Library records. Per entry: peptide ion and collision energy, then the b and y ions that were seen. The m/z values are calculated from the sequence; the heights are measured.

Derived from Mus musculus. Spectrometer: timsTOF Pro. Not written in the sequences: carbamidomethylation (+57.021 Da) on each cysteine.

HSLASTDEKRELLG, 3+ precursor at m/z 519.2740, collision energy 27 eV
302.207 20 y3
338.182 28 b3
358.227 21 y6++
409.219 27 b4
421.188 14 b8++
422.748 74 y7++
480.261 21 y8++
485.235 11 b9++
496.251 22 b5
530.785 31 y9++
563.286 17 b10++
574.301 40 y10++
587.351 43 y5
597.299 36 b6
609.820 44 y11++
627.807 37 b11++
666.362 72 y12++
684.349 67 b12++
709.878 100 y13++
712.326 62 b7
715.446 44 y6
740.891 20 b13++
841.369 23 b8
844.489 23 y7
959.516 17 y8
1060.563 5 y9

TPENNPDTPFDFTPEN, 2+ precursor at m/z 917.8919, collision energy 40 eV
359.156 100 y3
442.193 29 b4
460.204 20 y4
556.236 60 b5
607.272 30 y5
653.289 38 b6
722.299 35 y6
768.316 30 b7
869.364 43 b8
869.368 40 y7
966.416 30 b9
966.420 32 y8

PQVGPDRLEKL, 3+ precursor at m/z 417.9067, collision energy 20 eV
325.187 24 b3
329.716 22 y5++
382.208 19 b4
389.239 13 y3
435.756 15 y7++
464.267 23 y8++
496.762 23 b9++
502.324 3 y4
513.801 100 y9++
560.809 23 b10++
577.830 23 y10++
594.288 16 b6
658.425 8 y5
750.389 13 b7
773.452 12 y6
863.473 12 b8
870.504 10 y7
927.526 12 y8
992.516 26 b9
1026.594 14 y9

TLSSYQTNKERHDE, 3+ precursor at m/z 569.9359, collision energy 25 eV
556.247 12 y4
576.780 16 b10++
578.771 22 y9++
660.302 12 y10++
685.290 10 y5
703.818 24 y11++
747.334 100 y12++
803.876 17 y13++
927.428 8 y7
1028.476 5 y8

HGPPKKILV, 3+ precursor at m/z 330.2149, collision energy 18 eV
323.195 51 b6++
349.252 53 y6++
379.737 100 b7++
389.193 17 b4
426.289 55 y8++
436.279 77 b8++
472.349 51 y4
517.288 55 b5
600.444 59 y5
645.383 35 b6
697.497 35 y6
758.467 31 b7